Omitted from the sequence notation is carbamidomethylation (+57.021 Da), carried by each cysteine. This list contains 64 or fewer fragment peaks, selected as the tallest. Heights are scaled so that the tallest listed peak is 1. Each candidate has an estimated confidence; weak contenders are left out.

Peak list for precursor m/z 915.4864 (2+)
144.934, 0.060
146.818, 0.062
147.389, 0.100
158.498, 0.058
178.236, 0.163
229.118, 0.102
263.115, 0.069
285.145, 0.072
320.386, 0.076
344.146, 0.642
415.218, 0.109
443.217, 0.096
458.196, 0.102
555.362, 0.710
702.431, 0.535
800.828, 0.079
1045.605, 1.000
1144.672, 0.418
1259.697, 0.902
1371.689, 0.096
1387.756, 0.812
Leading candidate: LN(deam)DVQDVETLFPGLLR (0.98)
Modified residues: deamidation on N2 | Precursor error: +0.6 ppm | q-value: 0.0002 | Protein: Inorganic pyrophosphatase (LOC113500459, A0A7E5W8Q6) | Protein positions: 218-233 | Neutral mass: 1828.958 Da | Residues whose order the peaks leave open: L1-N2, E8-L10, P12-R16
Fragment ions: 1045.605: y9; 1259.697: y11; 1387.756: y12; 555.362: y5; 344.146: b3; 702.431: y6; 1144.672: y10; 415.218: a4; 229.118: b2; 443.217: b4

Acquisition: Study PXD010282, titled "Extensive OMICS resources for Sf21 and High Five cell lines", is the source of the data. Organisms in this study: Spodoptera frugiperda and Trichoplusia ni. Experimental condition: strain: High Five; material: cells; extract: tryptic peptides, high pH reversed-phase prefractionated; method: MaxQuant Andromeda peak list, HCD FTMS. The protease here was trypsin. These are deconvoluted peaks, so an ion of higher charge, the precursor included, can appear at its 1+ m/z.